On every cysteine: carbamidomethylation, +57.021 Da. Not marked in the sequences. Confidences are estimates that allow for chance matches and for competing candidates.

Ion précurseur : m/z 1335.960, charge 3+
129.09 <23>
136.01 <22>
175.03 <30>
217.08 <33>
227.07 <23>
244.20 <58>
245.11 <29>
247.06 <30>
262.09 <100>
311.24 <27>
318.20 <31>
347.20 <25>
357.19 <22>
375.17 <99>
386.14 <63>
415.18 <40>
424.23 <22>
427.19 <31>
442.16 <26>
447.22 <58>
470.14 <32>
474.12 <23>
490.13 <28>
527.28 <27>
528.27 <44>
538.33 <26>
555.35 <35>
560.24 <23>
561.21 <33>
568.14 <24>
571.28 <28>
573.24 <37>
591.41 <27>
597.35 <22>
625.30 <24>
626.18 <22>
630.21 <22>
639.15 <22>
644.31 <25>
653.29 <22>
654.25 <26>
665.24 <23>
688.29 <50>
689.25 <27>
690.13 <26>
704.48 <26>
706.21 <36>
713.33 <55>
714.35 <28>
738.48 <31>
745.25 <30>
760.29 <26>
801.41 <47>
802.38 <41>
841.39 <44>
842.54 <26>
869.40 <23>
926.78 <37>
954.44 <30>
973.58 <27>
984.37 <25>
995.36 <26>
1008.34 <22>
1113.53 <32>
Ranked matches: {"M(ox)NIDTDTQWATWEGVLNYYKENEAYLQGQLGNPK": "90%"}
Modifications: oxidation on M1
Calculated monoisotopic mass: 4004.8527 Da
Intensity explained: 34%
Bonds covered: 11 of 33
What each peak is:
129.09 <23> y1-18
136.01 <22> imm(Y)
175.03 <30> ?
217.08 <33> ?
227.07 <23> y2-17
244.20 <58> y2
245.11 <29> ?
247.06 <30> ?
262.09 <100> b2
311.24 <27> ?
318.20 <31> ?
347.20 <25> a3
357.19 <22> y7^2 or b3-18
375.17 <99> b3
386.14 <63> ?
415.18 <40> y4
424.23 <22> ?
427.19 <31> ?
442.16 <26> ?
447.22 <58> ?
470.14 <32> ?
474.12 <23> ?
490.13 <28> b4
527.28 <27> ?
528.27 <44> y5
538.33 <26> ?
555.35 <35> ?
560.24 <23> ?
561.21 <33> ?
568.14 <24> ?
571.28 <28> ?
573.24 <37> ?
591.41 <27> ?
597.35 <22> ?
625.30 <24> ?
626.18 <22> ?
630.21 <22> ?
639.15 <22> ?
644.31 <25> ?
653.29 <22> ?
654.25 <26> ?
665.24 <23> ?
688.29 <50> ?
689.25 <27> ?
690.13 <26> ?
704.48 <26> ?
706.21 <36> b6
713.33 <55> y7
714.35 <28> y7 iso1
738.48 <31> ?
745.25 <30> ?
760.29 <26> ?
801.41 <47> ?
802.38 <41> ?
841.39 <44> y8
842.54 <26> y8 iso1
869.40 <23> ?
926.78 <37> ?
954.44 <30> y9
973.58 <27> ?
984.37 <25> ?
995.36 <26> ?
1008.34 <22> y17^2
1113.53 <32> ?

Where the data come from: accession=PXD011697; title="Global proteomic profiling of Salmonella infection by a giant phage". Species of origin: Salmonella phage SPN3US. Protease for the digest: trypsin. Acquisition instrument: Orbitrap Fusion Lumos. The fragment scans are low resolution (about ±0.5 m/z).